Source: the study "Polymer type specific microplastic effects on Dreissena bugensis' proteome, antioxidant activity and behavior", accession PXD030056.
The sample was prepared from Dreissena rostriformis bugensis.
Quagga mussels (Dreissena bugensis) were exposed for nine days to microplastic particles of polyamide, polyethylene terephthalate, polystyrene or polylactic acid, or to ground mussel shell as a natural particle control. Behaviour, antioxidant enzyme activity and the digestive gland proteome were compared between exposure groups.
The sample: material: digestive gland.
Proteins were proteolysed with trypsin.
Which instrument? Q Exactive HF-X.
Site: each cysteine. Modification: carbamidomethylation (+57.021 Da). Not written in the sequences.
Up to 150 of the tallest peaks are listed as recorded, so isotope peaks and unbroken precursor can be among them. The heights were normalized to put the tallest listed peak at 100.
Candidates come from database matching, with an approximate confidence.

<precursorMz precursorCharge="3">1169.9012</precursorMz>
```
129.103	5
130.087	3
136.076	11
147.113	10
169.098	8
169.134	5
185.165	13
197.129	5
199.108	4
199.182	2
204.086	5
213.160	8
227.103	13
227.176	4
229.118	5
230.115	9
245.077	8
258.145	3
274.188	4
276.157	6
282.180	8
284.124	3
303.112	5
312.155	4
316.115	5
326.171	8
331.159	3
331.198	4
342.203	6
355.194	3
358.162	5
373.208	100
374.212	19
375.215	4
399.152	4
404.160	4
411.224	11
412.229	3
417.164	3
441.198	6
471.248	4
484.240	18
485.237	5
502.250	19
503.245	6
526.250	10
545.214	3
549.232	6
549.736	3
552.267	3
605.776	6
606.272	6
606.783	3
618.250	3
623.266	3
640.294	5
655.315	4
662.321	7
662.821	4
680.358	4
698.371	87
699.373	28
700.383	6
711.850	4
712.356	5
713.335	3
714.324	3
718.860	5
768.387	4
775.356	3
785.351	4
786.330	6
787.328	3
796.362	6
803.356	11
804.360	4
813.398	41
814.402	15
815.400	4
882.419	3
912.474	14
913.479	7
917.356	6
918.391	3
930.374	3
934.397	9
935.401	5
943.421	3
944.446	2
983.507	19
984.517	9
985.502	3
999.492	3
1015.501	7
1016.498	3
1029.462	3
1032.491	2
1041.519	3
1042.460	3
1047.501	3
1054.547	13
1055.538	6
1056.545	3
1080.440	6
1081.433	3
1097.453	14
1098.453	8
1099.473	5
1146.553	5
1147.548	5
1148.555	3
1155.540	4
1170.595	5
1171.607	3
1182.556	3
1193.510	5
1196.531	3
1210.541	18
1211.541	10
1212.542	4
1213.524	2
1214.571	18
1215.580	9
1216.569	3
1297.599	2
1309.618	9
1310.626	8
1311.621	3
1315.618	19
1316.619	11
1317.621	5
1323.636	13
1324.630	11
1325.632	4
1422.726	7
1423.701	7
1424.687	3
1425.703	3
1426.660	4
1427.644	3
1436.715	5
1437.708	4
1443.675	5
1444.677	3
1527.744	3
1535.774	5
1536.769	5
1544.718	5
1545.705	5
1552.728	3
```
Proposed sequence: LVPALEDNYMYLLIDEATQTCAAVDPVEPEK
Conf.: 99%
Modified residues: only the fixed ones
Formula: C155H243N35O53S2
Calculated mass: 3506.6837 Da
Mass error: -0.5 ppm
Protein match: hydroxyacylglutathione hydrolase (DPMN_062995, A0A9D4C9P0)
Order not fixed by the main ion series: L1-V2, P3-Y9, I14-A17, P26-V27
Annotated peaks: y1 (147.11), y2 (276.16), y3 (373.21), y4 (502.25), y6 (698.37), y7 (813.40), y8 (912.47), y9 (983.51), y10 (1054.55), y11 (1214.57), y12 (1315.62), y13 (1443.68), y14 (1544.72), b2 (213.16), b9 (1015.50), b10 (1146.55), b11 (1309.62), b13 (1535.77), y1-H2O (129.10), y1-NH3 (130.09), y2-H2O (258.15), y3-H2O (355.19), y4-H2O (484.24), y6-H2O (680.36), y7-NH3 (796.36), y12-H2O (1297.60), y13-NH3 (1426.66), y13-H2O 2+ (713.34), a2 (185.17), internal-PA (169.10), internal-VP-CO (169.13), internal-VP (197.13), internal-EP-CO (199.11), internal-LL-CO (199.18), internal-EP (227.10), internal-LL (227.18), internal-ID (229.12), internal-TQ (230.12), internal-ED (245.08), internal-PAL (282.18), internal-CAA (303.11), internal-VDP (312.16), internal-DEA (316.12), internal-PVE (326.17), internal-TQT (331.16), internal-LID (342.20), internal-LED (358.16), internal-TCAA (404.16), internal-PALE (411.22), internal-DEAT (417.16), internal-DPVE (441.20), internal-LIDE (471.25), internal-PALED (526.25), internal-PVEPE (552.27), internal-PALEDN (640.29), imm(Y) (136.08), y3 isotope (374.21), y3 2nd isotope (375.22), internal-PALE isotope (412.23), y6 isotope (699.37), y6 2nd isotope (700.38), y7 isotope (814.40), y7 2nd isotope (815.40), y8 isotope (913.48), y9 isotope (984.52), b9 isotope (1016.50), b10 isotope (1147.55), b10 2nd isotope (1148.56), y11 isotope (1215.58), b11 isotope (1310.63), b11 2nd isotope (1311.62), y12 isotope (1316.62), y12 2nd isotope (1317.62), y13 isotope (1444.68), b13 isotope (1536.77)